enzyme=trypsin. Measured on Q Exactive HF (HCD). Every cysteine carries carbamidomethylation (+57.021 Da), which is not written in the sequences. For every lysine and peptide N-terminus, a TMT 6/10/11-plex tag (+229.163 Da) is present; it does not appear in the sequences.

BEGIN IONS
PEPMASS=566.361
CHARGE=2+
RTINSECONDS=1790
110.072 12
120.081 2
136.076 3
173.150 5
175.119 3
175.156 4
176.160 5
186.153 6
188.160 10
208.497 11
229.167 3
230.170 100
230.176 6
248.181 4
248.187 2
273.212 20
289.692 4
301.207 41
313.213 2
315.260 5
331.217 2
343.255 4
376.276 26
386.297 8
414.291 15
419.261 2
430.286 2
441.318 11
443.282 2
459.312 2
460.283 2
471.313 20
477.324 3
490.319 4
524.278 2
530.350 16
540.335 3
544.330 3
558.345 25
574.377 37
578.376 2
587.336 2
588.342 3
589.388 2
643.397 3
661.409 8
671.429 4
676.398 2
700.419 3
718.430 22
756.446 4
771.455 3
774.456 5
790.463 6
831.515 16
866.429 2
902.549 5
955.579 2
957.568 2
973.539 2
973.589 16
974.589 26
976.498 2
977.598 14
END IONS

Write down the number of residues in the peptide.
Number of residues: 7.

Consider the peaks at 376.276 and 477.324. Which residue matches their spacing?
They sit 101.048 apart, and that matches threonine (T) (residue mass 101.048).

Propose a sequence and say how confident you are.
ALGSPTK
How sure: 99%
Close rivals: -

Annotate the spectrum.
y1 at 376.276 | y2 at 477.324 | y3 at 574.377 | y4 at 661.409 | y5 at 718.430 | y6 at 831.515 | b1 at 301.207 | b2 at 414.291 | b3 at 471.313 | b4 at 558.345 | b6 at 756.446 | y2-H2O at 459.312 | y4-H2O at 643.397 | y5-H2O at 700.419 | b4-H2O at 540.335 | a1 at 273.212 | a2 at 386.297 | a4 at 530.350 | tag ion at 230.170